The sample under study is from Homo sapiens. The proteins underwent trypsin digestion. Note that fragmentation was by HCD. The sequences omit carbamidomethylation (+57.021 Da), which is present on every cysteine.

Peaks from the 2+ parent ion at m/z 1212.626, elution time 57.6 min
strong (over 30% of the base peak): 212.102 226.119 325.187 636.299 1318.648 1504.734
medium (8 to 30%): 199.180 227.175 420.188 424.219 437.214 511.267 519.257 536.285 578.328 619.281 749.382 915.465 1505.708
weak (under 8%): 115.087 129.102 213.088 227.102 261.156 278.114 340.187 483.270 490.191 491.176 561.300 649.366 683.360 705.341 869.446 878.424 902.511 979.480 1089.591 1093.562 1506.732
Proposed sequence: ILGTPNPQVWPELTELPDYNK, 90%
PTMs: none | From protein: Cyclin-dependent kinase 20 (CDK20, Q8IZL9) | Residues: 219-239 | Order taken from the database: G3-V9, P11-L13, P17-D18, N20-K21
Identified fragments:
y(2) +NK: 261.16
y(3) +Y: 424.22
y(5) +PD: 636.30
y(6) +L: 749.38
y(7) +E: 878.42
y(8) +T: 979.48
y(11) +PEL: 1318.65
y(12) +W: 1504.73
b(2) +IL: 227.18
y(1)-H2O: 129.10
b(6)-H2O: 578.33
b(9)-H2O: 902.51
a(2): 199.18
internal PN: 212.10
internal PD: 213.09
internal PQ: 226.12
internal PE: 227.10
internal YN: 278.11
internal PQV: 325.19
internal PEL: 340.19
internal PNPQ: 437.21
internal PDYN: 490.19
internal PQVW: 511.27
internal PNPQV: 536.29
internal PELTEL: 683.36